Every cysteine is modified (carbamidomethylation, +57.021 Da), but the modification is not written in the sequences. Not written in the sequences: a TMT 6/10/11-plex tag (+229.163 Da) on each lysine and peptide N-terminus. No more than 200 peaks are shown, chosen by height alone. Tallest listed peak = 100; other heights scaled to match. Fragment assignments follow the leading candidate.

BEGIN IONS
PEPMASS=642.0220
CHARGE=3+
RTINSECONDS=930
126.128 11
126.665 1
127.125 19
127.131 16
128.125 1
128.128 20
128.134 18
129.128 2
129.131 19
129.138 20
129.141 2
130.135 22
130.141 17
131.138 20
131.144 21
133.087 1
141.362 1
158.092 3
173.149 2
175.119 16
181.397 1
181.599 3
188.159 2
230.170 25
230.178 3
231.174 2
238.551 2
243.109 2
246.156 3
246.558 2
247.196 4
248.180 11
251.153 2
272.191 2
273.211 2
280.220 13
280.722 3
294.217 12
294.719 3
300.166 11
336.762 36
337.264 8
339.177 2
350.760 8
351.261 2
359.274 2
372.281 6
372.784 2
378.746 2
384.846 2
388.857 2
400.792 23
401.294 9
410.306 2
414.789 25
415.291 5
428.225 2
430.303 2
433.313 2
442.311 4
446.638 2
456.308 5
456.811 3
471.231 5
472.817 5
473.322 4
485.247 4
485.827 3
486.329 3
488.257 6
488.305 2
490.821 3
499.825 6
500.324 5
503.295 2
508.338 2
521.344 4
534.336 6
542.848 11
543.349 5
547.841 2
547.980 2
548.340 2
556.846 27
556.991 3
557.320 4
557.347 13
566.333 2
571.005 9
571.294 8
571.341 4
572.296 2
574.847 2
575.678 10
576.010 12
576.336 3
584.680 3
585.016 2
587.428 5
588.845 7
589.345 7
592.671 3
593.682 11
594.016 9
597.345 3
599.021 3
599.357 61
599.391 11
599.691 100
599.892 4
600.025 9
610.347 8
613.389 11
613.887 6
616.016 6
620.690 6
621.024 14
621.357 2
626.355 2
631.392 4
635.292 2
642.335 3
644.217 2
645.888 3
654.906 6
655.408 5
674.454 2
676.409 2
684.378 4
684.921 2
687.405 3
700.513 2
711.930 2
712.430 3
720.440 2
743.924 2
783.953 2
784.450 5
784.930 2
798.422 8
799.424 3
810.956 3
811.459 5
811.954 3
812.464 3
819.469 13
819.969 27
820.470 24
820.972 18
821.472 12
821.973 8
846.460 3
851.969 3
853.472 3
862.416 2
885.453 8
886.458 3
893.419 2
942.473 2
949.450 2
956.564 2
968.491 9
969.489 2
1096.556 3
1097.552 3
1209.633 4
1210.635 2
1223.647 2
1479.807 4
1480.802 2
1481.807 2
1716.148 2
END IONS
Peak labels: 175.119 -> y1 +R; 246.156 -> y2 +A; 488.257 -> y4 +NQ; 635.292 -> y5 +M(+15.99); 862.416 -> y7 +NL; 949.450 -> y8 +S; 587.428 -> b1 +K; 294.217 -> b1++; 700.513 -> b2 +I; 350.760 -> b2++; 414.789 -> b3++ +Q; 488.305 -> b4++ +M(+15.99); 588.845 -> b6++ +SN; 158.092 -> y1-NH3; 471.231 -> y4-NH3; 571.294 -> y5-CH4SO; 684.378 -> y6-CH4SO; 798.422 -> y7-CH4SO; 885.453 -> y8-CH4SO; 620.690 -> parent-CH4SO+++; 230.170 -> whole tag; 126.128 -> reporter ion; 127.125 -> reporter ion; 127.131 -> reporter ion; 128.125 -> reporter ion; 128.128 -> reporter ion; 128.134 -> reporter ion; 129.128 -> reporter ion; 129.131 -> reporter ion; 129.138 -> reporter ion; 129.141 -> reporter ion; 130.135 -> reporter ion; 130.141 -> reporter ion; 131.138 -> reporter ion; 131.144 -> reporter ion; 231.174 -> whole tag isotope; 294.719 -> b1++ isotope; 351.261 -> b2++ isotope; 415.291 -> b3++ isotope; 572.296 -> y5-CH4SO isotope; 589.345 -> b6++ isotope; 799.424 -> y7-CH4SO isotope; 886.458 -> y8-CH4SO isotope
Top candidate: KIQM(+15.99)SNLM(+15.99)NQAR
How sure: 90%
Mass error: +0.3 ppm | Intensity explained: 32% | Bonds covered: 10 of 11 | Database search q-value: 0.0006 | From protein: V-type proton ATPase subunit E 1 (Atp6v1e1, Q6PCU2) | Residues: 69-80 | Organism: Rattus norvegicus | Stretches of unproven order: N9-Q10

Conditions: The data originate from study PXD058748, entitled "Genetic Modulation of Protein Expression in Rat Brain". Sample species: Rattus norvegicus. Recorded for this sample: material: whole brain. The protein sample was treated with trypsin for digestion. Data were collected with HCD fragmentation on Orbitrap Fusion.